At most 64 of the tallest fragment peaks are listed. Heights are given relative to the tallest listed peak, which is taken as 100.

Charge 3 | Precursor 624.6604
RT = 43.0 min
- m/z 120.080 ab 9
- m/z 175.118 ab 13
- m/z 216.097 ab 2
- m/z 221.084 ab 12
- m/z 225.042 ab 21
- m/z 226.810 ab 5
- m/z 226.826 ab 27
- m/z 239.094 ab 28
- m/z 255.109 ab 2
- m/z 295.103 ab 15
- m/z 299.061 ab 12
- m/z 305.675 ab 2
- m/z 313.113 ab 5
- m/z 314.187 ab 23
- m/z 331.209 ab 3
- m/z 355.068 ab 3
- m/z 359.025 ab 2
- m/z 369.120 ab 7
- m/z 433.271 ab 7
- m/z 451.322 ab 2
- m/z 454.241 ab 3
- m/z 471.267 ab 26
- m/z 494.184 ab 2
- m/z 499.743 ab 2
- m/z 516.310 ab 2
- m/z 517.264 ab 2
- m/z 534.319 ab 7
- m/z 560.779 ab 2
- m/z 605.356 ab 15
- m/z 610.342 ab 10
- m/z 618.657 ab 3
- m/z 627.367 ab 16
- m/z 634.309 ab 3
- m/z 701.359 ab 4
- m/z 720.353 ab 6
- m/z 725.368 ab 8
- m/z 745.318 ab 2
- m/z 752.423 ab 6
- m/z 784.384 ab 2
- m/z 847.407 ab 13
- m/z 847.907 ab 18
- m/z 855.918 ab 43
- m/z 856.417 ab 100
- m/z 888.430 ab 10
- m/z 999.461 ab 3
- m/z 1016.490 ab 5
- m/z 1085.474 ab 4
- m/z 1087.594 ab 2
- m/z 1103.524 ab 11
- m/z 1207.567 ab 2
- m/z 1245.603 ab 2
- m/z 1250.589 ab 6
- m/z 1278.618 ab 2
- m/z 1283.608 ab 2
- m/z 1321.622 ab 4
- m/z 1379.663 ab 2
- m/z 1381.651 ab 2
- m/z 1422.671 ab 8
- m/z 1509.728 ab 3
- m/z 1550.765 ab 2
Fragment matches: [(120.080, "Imm-F"), (175.118, "y(1)"), (305.675, "y(5)-NH3^2"), (314.187, "y(5)^2"), (433.271, "b(1)"), (454.241, "y(4)-NH3"), (471.267, "y(4)"), (494.184, "SQYD internal"), (516.310, "b(2)-H2O"), (517.264, "y(8)^2"), (534.319, "b(2)"), (560.779, "y(9)^2"), (605.356, "b(3)"), (610.342, "y(5)-NH3"), (618.657, "parent-H2O^3"), (627.367, "y(5)"), (634.309, "y(10)^2"), (701.359, "b(9)^2"), (720.353, "y(12)^2"), (725.368, "y(6)-NH3"), (752.423, "b(4)"), (888.430, "y(7)-NH3"), (1016.490, "y(8)-NH3"), (1103.524, "y(9)-NH3"), (1245.603, "b(8)"), (1250.589, "y(10)-NH3"), (1321.622, "y(11)-NH3"), (1422.671, "y(12)-NH3")]
Best hit: [+304.2071]-QTAFSQYDRPQAR
Match probability: 0.99
Precursor mass error: -0.9 ppm | Share of listed intensity explained: 38% | Backbone bonds with an ion: 8 of 12 | Observed mass: 1870.959 Da | Residues the ladder does not order: Q6-D8, P10-A12

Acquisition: The proteins underwent trypsin digestion. The data come from Orbitrap Fusion Lumos.